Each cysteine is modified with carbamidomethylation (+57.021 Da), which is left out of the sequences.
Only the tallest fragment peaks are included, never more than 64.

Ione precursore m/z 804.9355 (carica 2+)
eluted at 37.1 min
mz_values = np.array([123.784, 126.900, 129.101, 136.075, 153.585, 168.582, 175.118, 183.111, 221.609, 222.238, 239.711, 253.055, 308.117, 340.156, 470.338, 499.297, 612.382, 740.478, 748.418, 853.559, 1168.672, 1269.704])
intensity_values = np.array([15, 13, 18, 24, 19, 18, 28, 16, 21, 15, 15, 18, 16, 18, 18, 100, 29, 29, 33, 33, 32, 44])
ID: NPQTGEEIKIPAK(+27.99)R (prob. 85%)
Monoisotopic mass: 1607.8631 Da
Intensity explained: 55%
Cleavages seen: 7 of 13
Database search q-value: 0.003
Species: Nitrospira moscoviensis
Neutral mass: 1607.856 Da
Assigned peaks:
- y(1) +R, 175.12
- y(4) +PAK(+27.99), 499.30
- y(5) +I, 612.38
- y(6) +K, 740.48
- y(7) +I, 853.56
- y(10) +GEE, 1168.67
- y(11) +T, 1269.70
- b(3) +NPQ, 340.16

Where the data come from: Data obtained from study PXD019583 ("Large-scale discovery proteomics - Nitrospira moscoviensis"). The sample material stems from Nitrospira moscoviensis. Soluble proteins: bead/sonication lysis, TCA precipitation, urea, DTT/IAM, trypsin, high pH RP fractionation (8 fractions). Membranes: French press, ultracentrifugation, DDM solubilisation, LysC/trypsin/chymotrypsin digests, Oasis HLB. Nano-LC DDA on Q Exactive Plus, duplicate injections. Sample details: run type: fraction series; strain: M-1; genome: NZ_CP011801.1; material: cells; medium: NOB mineral salts medium with nitrite; setting: membrane bioreactor, steady state; extract: soluble protein fraction, high pH reversed-phase fractionated; fraction: high pH fraction 3. The digesting enzyme was trypsin.